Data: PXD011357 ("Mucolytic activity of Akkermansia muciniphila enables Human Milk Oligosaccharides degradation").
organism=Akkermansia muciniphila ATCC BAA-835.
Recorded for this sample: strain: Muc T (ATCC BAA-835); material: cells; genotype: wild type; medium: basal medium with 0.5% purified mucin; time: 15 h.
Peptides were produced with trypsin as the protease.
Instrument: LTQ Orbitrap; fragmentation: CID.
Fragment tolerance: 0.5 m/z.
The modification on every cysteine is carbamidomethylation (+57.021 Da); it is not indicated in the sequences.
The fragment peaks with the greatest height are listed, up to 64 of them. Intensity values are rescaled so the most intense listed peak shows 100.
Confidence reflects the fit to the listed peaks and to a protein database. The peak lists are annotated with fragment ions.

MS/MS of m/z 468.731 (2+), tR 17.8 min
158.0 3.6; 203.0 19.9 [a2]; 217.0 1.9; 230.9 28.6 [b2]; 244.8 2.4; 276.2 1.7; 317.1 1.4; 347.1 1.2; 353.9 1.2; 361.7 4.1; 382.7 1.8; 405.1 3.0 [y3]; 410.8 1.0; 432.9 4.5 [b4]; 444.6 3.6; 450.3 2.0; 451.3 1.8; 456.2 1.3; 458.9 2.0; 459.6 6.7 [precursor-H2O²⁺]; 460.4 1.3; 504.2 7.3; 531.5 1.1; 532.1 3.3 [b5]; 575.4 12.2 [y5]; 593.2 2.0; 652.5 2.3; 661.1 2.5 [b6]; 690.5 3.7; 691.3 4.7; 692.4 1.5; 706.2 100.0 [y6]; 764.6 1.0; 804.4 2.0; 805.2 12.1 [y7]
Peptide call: MVMAVEEK (99%)
Mods: none
Explained intensity: 77%
Backbone bonds with an ion: 6 of 7
From protein: Phosphoribosylformylglycinamidine synthase subunit PurL (purL, B2UP02)
Taxon: Akkermansia muciniphila